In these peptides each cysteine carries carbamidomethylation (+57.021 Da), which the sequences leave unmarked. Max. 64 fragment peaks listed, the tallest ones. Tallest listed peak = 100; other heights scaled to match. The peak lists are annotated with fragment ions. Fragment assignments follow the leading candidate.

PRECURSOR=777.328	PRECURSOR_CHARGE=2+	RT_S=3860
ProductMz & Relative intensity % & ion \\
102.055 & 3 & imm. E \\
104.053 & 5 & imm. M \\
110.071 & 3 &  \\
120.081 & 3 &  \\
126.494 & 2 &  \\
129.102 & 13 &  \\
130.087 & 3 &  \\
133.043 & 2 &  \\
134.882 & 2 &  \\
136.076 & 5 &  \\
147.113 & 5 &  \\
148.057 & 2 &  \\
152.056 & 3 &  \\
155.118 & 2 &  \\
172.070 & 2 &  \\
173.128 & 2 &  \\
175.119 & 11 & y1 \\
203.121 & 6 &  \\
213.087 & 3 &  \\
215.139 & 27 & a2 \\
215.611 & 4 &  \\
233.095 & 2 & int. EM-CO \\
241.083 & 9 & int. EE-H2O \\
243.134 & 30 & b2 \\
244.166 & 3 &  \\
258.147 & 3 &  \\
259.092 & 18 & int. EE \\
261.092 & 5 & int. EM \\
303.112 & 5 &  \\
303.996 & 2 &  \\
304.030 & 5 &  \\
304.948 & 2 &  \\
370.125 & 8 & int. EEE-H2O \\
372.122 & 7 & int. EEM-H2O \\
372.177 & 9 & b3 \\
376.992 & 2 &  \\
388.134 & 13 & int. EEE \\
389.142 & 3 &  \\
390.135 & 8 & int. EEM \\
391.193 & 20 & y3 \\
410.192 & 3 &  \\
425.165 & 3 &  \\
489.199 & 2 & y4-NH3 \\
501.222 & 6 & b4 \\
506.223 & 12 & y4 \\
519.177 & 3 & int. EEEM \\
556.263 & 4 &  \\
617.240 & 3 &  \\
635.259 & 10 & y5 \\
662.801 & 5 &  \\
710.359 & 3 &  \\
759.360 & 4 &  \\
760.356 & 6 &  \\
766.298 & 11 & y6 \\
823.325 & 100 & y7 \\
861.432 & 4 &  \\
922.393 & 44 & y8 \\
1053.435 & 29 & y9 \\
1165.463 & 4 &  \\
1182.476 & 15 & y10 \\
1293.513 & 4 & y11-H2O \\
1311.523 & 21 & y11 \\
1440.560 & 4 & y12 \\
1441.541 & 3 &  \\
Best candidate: IEEEMVGMEDSER [almost certain]
Modifications: none
Monoisotopic mass: 1552.6385 Da
Backbone bonds with an ion: 11 of 12
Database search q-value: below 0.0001
Protein: Ribosome-binding ATPase YchF (ychF, A0AAI8QGP4)
Location: 243-255
Residues the ladder does not order: S11-E12

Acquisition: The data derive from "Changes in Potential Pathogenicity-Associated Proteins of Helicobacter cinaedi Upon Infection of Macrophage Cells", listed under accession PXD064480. The sample comes from Helicobacter cinaedi CCUG 18818 = ATCC BAA-847. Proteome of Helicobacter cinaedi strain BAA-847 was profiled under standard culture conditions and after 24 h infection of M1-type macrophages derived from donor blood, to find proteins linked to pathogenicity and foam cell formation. Sample details: strain: ATCC BAA-847. Enzymatic digestion was performed using trypsin. Data acquired on Q Exactive HF.